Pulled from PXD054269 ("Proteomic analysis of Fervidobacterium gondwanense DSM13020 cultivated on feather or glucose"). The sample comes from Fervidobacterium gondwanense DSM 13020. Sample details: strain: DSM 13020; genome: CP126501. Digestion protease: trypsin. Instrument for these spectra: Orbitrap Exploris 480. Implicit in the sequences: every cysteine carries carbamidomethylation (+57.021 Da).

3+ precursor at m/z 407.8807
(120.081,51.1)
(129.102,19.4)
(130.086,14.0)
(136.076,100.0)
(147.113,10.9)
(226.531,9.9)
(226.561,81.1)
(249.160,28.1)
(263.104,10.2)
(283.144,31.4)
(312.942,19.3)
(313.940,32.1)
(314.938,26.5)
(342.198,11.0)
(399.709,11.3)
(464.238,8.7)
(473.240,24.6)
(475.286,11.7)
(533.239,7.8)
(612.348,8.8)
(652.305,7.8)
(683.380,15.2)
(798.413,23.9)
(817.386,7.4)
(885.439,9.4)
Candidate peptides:
1. IYFDAHKAEK	very high, 99%
Mods: none; Calculated mass: 1220.6190 Da; Bonds covered: 6 of 9; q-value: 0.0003; Neutral mass: 1220.620 Da; Order not shown by the fragments: I1-Y2, K7-E9
Marked peaks: 147.113 y1 | 475.286 y4 | 612.348 y5 | 683.380 y6 | 342.198 y6²⁺ | 798.413 y7 | 399.709 y7²⁺ | 473.240 y8²⁺ | 129.102 y1-H2O | 130.086 y1-NH3 | 464.238 y8-H2O²⁺ | 249.160 a2 | 263.104 internal-FD | 120.081 F immonium | 136.076 Y immonium